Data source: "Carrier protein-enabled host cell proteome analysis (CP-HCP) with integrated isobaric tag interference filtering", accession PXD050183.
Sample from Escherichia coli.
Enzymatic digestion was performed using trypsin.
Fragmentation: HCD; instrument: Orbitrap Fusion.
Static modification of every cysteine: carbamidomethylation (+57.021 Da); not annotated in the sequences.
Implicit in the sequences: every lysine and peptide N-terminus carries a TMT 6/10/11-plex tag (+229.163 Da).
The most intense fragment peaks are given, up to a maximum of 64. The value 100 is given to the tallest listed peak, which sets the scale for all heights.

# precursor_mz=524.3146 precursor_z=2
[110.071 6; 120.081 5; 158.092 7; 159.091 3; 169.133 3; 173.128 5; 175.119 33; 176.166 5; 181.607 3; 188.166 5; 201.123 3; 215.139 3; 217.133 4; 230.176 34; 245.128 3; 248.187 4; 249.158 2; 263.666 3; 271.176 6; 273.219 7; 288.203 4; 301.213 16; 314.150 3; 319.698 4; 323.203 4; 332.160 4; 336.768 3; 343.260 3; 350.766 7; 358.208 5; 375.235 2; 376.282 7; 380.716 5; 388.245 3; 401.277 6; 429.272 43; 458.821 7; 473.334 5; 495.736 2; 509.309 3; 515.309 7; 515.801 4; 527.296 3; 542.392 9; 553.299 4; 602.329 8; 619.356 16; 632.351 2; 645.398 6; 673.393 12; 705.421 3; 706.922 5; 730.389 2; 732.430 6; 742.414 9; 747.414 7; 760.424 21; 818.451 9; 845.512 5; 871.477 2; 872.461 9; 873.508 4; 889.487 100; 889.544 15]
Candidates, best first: {"AQPFSLR": "firm"}
Modified residues: only the fixed ones
Molecular formula: C45[13C]4H79N12[15N]O12
Calculated mass: 1046.6076 Da
Precursor error: +6.7 ppm
Share of listed intensity explained: 30%
Backbone bonds with an ion: 5 of 6
Cleavage: one end was not made by the enzyme
Stretches of unproven order: P3-F4
Peaks accounted for:
[110.071 6 [?]; 120.081 5 [immonium F]; 158.092 7 [y1-NH3]; 159.091 3 [?]; 169.133 3 [?]; 173.128 5 [?]; 175.119 33 [y1]; 176.166 5 [?]; 181.607 3 [?]; 188.166 5 [?]; 201.123 3 [?]; 215.139 3 [?]; 217.133 4 [?]; 230.176 34 [?]; 245.128 3 [?]; 248.187 4 [?]; 249.158 2 [?]; 263.666 3 [?]; 271.176 6 [y2-NH3]; 273.219 7 [?]; 288.203 4 [y2]; 301.213 16 [?]; 314.150 3 [int(PFS-H2O)]; 319.698 4 [?]; 323.203 4 [?]; 332.160 4 [int(PFS)]; 336.768 3 [?]; 343.260 3 [?]; 350.766 7 [?]; 358.208 5 [y3-NH3]; 375.235 2 [y3]; 376.282 7 [?]; 380.716 5 [?]; 388.245 3 [?]; 401.277 6 [?]; 429.272 43 [?]; 458.821 7 [?]; 473.334 5 [?]; 495.736 2 [?]; 509.309 3 [?]; 515.309 7 [parent-H2O(2+)]; 515.801 4 [parent-NH3(2+)]; 527.296 3 [?]; 542.392 9 [?]; 553.299 4 [?]; 602.329 8 [y5-NH3]; 619.356 16 [y5]; 632.351 2 [?]; 645.398 6 [?]; 673.393 12 [b4]; 705.421 3 [?]; 706.922 5 [?]; 730.389 2 [y6-NH3]; 732.430 6 [?]; 742.414 9 [b5-H2O]; 747.414 7 [y6]; 760.424 21 [b5]; 818.451 9 [?]; 845.512 5 [a6]; 871.477 2 [?]; 872.461 9 [?]; 873.508 4 [b6]; 889.487 100 [?]; 889.544 15 [?]]